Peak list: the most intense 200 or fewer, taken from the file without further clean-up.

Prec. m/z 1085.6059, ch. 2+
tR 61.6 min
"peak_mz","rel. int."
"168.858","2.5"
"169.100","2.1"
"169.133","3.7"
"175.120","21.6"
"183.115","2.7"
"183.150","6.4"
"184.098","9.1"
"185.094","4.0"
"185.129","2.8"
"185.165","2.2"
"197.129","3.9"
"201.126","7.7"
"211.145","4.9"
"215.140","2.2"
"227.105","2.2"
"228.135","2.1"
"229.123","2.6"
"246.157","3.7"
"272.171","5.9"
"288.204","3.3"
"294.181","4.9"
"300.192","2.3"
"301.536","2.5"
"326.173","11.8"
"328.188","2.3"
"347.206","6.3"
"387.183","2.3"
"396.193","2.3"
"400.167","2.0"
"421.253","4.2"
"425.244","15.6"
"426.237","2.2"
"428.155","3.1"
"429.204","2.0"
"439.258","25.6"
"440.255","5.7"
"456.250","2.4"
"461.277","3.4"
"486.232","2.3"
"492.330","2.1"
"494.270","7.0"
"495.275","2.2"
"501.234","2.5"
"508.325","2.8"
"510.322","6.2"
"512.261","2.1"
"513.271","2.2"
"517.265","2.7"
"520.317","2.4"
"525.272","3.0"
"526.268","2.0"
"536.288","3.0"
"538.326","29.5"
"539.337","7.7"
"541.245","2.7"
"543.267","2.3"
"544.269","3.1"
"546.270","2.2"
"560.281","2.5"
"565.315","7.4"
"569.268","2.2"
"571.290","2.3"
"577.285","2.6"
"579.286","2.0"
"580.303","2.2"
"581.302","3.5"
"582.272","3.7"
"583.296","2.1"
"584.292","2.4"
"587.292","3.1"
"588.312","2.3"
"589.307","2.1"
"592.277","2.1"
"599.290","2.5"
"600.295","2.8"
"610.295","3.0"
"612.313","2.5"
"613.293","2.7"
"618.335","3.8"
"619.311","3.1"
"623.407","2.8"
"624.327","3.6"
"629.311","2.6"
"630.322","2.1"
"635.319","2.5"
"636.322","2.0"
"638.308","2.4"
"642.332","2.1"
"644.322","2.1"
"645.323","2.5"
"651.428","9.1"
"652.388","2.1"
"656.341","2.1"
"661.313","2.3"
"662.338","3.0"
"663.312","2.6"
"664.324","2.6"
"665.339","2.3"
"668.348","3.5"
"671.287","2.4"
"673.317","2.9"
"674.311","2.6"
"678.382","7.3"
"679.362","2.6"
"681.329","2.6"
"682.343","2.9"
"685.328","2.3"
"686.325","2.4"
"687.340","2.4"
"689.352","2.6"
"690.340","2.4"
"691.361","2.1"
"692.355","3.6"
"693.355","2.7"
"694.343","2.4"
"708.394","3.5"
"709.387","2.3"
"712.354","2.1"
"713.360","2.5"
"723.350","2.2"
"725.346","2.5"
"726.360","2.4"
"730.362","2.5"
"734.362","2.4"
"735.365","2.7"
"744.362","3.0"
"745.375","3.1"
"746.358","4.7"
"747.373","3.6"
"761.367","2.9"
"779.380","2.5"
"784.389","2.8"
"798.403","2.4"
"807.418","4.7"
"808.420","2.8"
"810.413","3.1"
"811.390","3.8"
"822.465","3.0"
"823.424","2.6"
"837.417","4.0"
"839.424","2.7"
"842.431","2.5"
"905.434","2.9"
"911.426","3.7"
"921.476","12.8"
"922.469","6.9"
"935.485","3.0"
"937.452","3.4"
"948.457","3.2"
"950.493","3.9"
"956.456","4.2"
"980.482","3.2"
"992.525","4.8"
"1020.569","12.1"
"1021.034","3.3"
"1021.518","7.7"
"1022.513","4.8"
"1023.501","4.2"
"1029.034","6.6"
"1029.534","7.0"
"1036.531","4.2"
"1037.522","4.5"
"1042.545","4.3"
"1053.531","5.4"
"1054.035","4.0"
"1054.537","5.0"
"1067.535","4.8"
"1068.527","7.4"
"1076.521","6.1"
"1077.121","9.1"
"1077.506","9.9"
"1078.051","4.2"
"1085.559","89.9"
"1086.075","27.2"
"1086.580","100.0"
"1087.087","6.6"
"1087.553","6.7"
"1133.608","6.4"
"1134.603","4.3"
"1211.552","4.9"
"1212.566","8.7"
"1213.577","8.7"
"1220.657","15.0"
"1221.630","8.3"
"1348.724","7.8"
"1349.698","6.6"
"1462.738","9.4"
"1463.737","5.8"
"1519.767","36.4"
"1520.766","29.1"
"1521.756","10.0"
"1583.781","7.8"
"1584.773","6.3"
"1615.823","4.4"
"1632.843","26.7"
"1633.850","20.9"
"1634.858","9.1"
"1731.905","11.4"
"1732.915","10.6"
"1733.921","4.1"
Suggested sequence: LPK[Succinyl]VIGNQSLVNELAFTAR (prob. 0.90)
Mods: succinylation on K3; Backbone bonds with an ion: 16 of 18; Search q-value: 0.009; Protein match: Delta(3,5)-Delta(2,4)-dienoyl-CoA isomerase, mitochondrial (ECH1, Q13011); Protein's organism: Homo sapiens; Precursor neutral mass: 2169.197 Da
Peaks accounted for: y1+ at 175.120, a2+ at 183.150, b2+ at 211.145, y2+ at 246.157, internal SLV at 300.192, y3+ at 347.206, b3+ at 439.258, y4+ at 494.270, y4+ iso1 at 495.275, b4-H2O+ at 520.317, b4+ at 538.326, y5+ at 565.315, y6+ at 678.382, internal PK[Succinyl]VIGN at 709.387, y7+ at 807.418, y7+ iso1 at 808.420, b7+ at 822.465, y8+ at 921.476, y18++ at 1029.034, y18++ iso1 at 1029.534, b10-NH3+ at 1133.608, b10-NH3+ iso1 at 1134.603, y11+ at 1220.657, y12+ at 1348.724, y13+ at 1462.738, y13+ iso1 at 1463.737, y14+ at 1519.767, y14+ iso1 at 1520.766, y14+ iso2 at 1521.756, y15-NH3+ at 1615.823, y15+ at 1632.843, y15+ iso1 at 1633.850, y15+ iso2 at 1634.858, y16+ at 1731.905, y16+ iso1 at 1732.915, y16+ iso2 at 1733.921

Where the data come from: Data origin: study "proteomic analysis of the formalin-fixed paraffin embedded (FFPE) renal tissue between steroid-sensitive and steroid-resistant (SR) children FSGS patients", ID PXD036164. The sample derives from Homo sapiens. FFPE sections deparaffinized (xylene, ethanol series), lysed/reduced/alkylated at 99°C, trypsin digested, C18 desalted; EASY-nLC 1200 C18 75 min gradient on Q Exactive HF-X, DDA, HCD. Sample conditions: material: kidney biopsy, formalin-fixed paraffin-embedded; clinical group: focal segmental glomerulosclerosis (children). Peptides were generated by digestion with trypsin. For these spectra the fragmentation method was HCD.